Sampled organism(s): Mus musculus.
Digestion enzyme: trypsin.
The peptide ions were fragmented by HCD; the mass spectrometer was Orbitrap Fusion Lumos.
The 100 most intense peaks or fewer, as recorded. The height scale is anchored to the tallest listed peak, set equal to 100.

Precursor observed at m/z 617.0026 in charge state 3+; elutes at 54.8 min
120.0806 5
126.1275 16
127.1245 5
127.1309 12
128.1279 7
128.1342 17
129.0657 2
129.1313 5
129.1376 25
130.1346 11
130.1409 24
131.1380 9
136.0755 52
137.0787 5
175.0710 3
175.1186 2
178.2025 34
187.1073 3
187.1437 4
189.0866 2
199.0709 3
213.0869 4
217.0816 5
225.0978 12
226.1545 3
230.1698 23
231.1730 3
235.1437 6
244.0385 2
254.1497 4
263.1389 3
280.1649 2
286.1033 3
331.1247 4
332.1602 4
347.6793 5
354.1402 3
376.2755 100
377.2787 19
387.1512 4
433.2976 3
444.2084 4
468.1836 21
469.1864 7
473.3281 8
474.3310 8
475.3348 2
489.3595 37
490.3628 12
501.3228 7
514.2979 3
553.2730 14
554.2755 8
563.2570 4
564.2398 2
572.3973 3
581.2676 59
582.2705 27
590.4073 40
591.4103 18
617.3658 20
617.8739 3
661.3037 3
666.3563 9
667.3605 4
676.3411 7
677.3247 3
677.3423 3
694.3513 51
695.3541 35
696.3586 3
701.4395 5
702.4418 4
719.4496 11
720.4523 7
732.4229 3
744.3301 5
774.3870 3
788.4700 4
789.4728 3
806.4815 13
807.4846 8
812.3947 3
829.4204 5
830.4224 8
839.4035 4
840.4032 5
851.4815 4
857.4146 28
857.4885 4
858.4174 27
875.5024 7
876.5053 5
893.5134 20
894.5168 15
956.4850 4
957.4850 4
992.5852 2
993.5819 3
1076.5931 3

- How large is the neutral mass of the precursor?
  Taking the proton mass 1.00728 off the m/z and then multiplying by 3 gives 1847.986 Da.

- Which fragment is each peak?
  376.28 -> y1 +K[TMT6plex] | 489.36 -> y2 +I | 590.41 -> y3 +T | 719.45 -> y4 +E | 806.48 -> y5 +S | 893.51 -> y6 +S | 992.59 -> y7 +V | 225.10 -> b2 +HS | 354.14 -> b3 +E | 468.18 -> b4 +N | 581.27 -> b5 +I | 694.35 -> b6 +L | 347.68 -> b6(2+) | 857.41 -> b7 +Y | 956.49 -> b8 +V | 572.40 -> y3-H2O | 701.44 -> y4-H2O | 788.47 -> y5-H2O | 875.50 -> y6-H2O | 563.26 -> b5-H2O | 564.24 -> b5-NH3 | 676.34 -> b6-H2O | 677.32 -> b6-NH3 | 839.40 -> b7-H2O | 553.27 -> a5 | 666.36 -> a6 | 829.42 -> a7 | 175.07 -> internal SS | 187.11 -> internal VS | 189.09 -> internal SE-CO | 199.07 -> internal SE-H2O | 217.08 -> internal SE | 235.14 -> internal YV-CO | 263.14 -> internal YV | 331.12 -> internal SEN | 444.21 -> internal SENI | 136.08 -> Imm-Y | 230.17 -> cleaved tag | 126.13 -> reporter ion | 127.12 -> reporter ion | 127.13 -> reporter ion | 128.13 -> reporter ion | 128.13 -> reporter ion | 129.13 -> reporter ion | 129.14 -> reporter ion | 130.13 -> reporter ion | 130.14 -> reporter ion | 131.14 -> reporter ion | 137.08 -> Imm-Y isotope | 231.17 -> cleaved tag isotope | 377.28 -> y1 isotope | 469.19 -> b4 isotope | 490.36 -> y2 isotope | 554.28 -> a5 isotope | 582.27 -> b5 isotope | 591.41 -> y3 isotope | 667.36 -> a6 isotope | 677.34 -> b6-H2O isotope | 695.35 -> b6 isotope | 696.36 -> b6 2nd isotope | 702.44 -> y4-H2O isotope | 720.45 -> y4 isotope | 789.47 -> y5-H2O isotope | 807.48 -> y5 isotope | 858.42 -> b7 isotope | 876.51 -> y6-H2O isotope | 894.52 -> y6 isotope | 957.49 -> b8 isotope

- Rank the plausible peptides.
  #1 HSENILYVSSETIK[TMT6plex] | firm

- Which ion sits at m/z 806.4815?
  m/z 806.4815 corresponds to y5, i.e. the last 5 residues (SETIK), charge 1+.

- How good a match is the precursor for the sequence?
  Expected m/z 617.0017; deviation +1.5 ppm.